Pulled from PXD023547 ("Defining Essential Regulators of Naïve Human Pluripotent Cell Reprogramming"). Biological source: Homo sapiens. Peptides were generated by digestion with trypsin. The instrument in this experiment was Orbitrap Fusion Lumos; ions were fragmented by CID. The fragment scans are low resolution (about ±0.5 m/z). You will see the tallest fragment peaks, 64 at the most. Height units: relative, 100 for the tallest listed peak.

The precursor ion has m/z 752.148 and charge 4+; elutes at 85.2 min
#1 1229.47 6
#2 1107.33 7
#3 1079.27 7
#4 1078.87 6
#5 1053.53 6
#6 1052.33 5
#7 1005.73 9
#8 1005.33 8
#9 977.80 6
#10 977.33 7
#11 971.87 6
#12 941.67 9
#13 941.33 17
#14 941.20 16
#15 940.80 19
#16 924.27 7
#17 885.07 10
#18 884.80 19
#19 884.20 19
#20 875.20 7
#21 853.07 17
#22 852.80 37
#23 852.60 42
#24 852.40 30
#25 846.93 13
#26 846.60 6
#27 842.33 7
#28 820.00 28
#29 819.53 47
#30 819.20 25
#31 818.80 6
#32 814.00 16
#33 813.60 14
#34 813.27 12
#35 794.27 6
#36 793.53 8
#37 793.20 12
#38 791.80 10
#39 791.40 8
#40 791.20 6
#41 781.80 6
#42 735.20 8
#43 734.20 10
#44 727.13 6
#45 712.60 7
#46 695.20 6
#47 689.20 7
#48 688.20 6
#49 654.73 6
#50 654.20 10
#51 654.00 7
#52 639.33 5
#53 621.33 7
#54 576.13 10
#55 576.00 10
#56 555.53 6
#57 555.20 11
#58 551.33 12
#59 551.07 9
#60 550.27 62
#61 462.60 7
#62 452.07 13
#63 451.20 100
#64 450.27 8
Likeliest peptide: (tmtpro)-FIEVMQGSEQQWIEFGGNAVK(tmtpro) (0.90)
Modified residues: a TMTpro tag on the N-terminus and a TMTpro tag on K21 | Formula: C124[13C]14H211N29[15N]4O39S | Calculated monoisotopic mass: 3004.5614 Da | Taxon: Homo sapiens | Measured neutral mass: 3004.563 Da | Residues the ladder does not order: F1-V4, G7-Q11, G16-N18
Peak identities:
#1 1229.47 6 (none)
#2 1107.33 7 (none)
#3 1079.27 7 (none)
#4 1078.87 6 (b15^2+)
#5 1053.53 6 (none)
#6 1052.33 5 (b6)
#7 1005.73 9 (b14^2+)
#8 1005.33 8 (none)
#9 977.80 6 (none)
#10 977.33 7 (y15^2+)
#11 971.87 6 (none)
#12 941.67 9 (none)
#13 941.33 17 (none)
#14 941.20 16 (none)
#15 940.80 19 (b13^2+)
#16 924.27 7 (b5)
#17 885.07 10 (none)
#18 884.80 19 (none)
#19 884.20 19 (b12^2+)
#20 875.20 7 (none)
#21 853.07 17 (none)
#22 852.80 37 (none)
#23 852.60 42 (none)
#24 852.40 30 (none)
#25 846.93 13 (none)
#26 846.60 6 (none)
#27 842.33 7 (none)
#28 820.00 28 (none)
#29 819.53 47 (none)
#30 819.20 25 (none)
#31 818.80 6 (none)
#32 814.00 16 (none)
#33 813.60 14 (none)
#34 813.27 12 (none)
#35 794.27 6 (none)
#36 793.53 8 (none)
#37 793.20 12 (b4)
#38 791.80 10 (b11^2+)
#39 791.40 8 (none)
#40 791.20 6 (none)
#41 781.80 6 (none)
#42 735.20 8 (none)
#43 734.20 10 (none)
#44 727.13 6 (none)
#45 712.60 7 (none)
#46 695.20 6 (none)
#47 689.20 7 (none)
#48 688.20 6 (none)
#49 654.73 6 (none)
#50 654.20 10 (none)
#51 654.00 7 (none)
#52 639.33 5 (none)
#53 621.33 7 (y3)
#54 576.13 10 (none)
#55 576.00 10 (none)
#56 555.53 6 (none)
#57 555.20 11 (none)
#58 551.33 12 (none)
#59 551.07 9 (none)
#60 550.27 62 (y2)
#61 462.60 7 (none)
#62 452.07 13 (none)
#63 451.20 100 (y1)
#64 450.27 8 (none)